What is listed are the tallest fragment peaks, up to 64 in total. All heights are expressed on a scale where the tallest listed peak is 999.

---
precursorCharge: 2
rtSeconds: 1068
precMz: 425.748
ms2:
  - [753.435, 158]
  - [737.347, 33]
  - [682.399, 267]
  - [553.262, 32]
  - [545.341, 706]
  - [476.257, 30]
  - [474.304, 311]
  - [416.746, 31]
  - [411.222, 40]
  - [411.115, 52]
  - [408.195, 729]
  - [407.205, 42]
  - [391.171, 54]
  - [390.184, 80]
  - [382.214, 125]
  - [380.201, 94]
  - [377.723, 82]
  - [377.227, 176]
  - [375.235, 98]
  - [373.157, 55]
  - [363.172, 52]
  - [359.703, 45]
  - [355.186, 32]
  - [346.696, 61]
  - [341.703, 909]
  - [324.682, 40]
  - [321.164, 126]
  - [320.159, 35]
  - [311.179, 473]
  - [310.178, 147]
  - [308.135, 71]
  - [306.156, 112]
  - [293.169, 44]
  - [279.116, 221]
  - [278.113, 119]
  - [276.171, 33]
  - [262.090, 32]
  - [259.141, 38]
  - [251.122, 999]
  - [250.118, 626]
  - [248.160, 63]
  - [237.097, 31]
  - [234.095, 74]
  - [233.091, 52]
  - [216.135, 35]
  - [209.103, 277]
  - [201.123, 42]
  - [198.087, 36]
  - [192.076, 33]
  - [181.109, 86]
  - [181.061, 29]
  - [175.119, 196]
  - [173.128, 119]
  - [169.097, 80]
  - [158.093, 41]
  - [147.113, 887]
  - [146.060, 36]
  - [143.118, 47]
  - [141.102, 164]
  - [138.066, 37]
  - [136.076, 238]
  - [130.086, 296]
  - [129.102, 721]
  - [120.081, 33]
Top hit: PAHAVVTR
Confidence: 0.99
Modified residues: none | Chemical formula: C37H63N13O10 | Share of listed intensity explained: 28% | Bonds covered: 6 of 7 | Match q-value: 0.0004 | Precursor neutral mass: 849.481 Da | Termini: one end was not made by the enzyme | Order not fixed by the main ion series: V6-T7
Matched peaks:
141.102: a2
158.093: y1-17
169.097: b2
175.119: y1
259.141: y2-17
306.156: b3
341.703: y6^2
375.235: y3
416.746: p-18^2
474.304: y4
476.257: b5
545.341: y5
682.399: y6
753.435: y7

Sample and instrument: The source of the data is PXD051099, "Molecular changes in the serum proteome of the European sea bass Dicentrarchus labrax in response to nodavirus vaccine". Taxonomy: Dicentrarchus labrax. Protease: trypsin. Recorded on Orbitrap Exploris 480.